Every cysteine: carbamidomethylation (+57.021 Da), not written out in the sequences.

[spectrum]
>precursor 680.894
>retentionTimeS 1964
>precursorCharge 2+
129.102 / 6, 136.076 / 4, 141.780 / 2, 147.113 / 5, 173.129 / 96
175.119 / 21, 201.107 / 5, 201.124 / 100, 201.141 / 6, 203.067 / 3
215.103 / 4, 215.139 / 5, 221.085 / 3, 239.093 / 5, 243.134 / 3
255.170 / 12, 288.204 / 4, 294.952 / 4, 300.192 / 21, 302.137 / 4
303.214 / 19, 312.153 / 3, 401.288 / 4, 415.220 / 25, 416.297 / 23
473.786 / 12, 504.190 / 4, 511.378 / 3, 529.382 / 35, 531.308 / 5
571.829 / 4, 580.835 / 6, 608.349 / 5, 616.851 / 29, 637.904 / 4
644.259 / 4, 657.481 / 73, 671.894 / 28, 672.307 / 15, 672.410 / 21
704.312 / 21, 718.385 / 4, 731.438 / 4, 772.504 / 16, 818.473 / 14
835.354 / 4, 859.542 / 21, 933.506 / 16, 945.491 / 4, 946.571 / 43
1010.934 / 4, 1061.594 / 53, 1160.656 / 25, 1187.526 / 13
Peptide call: SLVN(+0.98)SSDKIIRK [99%]
Mods: deamidation on N4
Formula: C58H105N17O20
Calculated monoisotopic mass: 1359.7722 Da
Explained intensity: 74%
Backbone bonds with an ion: 10 of 11
Source protein: CMP-N-acetylneuraminate-poly-alpha-2,8-sialyltransferase (ST8SIA4, Q92187)
Residues: 47-58
Species: Homo sapiens
Observed mass: 1359.773 Da
Order not fixed by the main ion series: S1-L2
Fragment annotation: y1 = 147.11, y2 = 303.21, y3 = 416.30, y4 = 529.38, y5 = 657.48, y6 = 772.50, y7 = 859.54, y8 = 946.57, y8^2 = 473.79, y9 = 1061.59, y9^2 = 531.31, y10 = 1160.66, y10^2 = 580.84, b2 = 201.12, b3 = 300.19, b4 = 415.22, b7 = 704.31, b9 = 945.49, y1-18 = 129.10, y10-18^2 = 571.83, a2 = 173.13, precursor-18^2 = 671.89, internal N(+0.98)S = 203.07, internal VN(+0.98) = 215.10, internal VN(+0.98)S = 302.14

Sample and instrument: organism=Homo sapiens. enzyme=trypsin. Fragmentation by HCD.